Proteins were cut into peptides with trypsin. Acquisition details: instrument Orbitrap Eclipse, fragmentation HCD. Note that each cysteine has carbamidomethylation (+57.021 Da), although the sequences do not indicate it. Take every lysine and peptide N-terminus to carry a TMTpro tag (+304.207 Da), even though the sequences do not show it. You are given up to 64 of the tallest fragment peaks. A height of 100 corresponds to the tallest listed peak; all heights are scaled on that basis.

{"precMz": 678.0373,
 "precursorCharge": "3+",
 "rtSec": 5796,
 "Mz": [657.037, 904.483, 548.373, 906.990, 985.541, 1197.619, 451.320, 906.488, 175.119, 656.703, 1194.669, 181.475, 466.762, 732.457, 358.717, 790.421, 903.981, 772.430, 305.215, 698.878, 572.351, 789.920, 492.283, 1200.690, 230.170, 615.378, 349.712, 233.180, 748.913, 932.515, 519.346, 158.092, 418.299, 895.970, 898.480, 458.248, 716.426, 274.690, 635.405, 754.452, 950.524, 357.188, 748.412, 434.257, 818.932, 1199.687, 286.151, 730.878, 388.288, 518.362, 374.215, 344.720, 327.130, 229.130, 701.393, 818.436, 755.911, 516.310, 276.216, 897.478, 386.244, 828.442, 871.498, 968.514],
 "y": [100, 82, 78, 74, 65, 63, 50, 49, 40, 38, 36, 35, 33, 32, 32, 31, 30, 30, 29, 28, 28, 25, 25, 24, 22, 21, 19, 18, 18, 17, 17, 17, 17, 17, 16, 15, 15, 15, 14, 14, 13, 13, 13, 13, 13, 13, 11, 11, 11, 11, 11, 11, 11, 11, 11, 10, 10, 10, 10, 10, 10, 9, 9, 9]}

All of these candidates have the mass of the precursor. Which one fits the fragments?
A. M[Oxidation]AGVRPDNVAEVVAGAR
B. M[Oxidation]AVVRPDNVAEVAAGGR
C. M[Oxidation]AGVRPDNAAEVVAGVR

Option A. Matched b and y ions by option: 9 for A, 1 for B and 6 for C.

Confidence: 0.99
Peak assignments: 985.541 y10, 1197.619 y12, 175.119 y1, 656.703 parent-CH4SO+++, 772.430 y8, 305.215 intact tag, 572.351 y6, 615.378 b4-CH4SO, 158.092 y1-NH3, 357.188 y4-NH3, 286.151 y3-NH3, 730.878 b11++, 374.215 y4, 327.130 internal PDN, 229.130 y2-NH3, 701.393 y7, 516.310 b3-CH4SO, 871.498 y9, 968.514 y10-NH3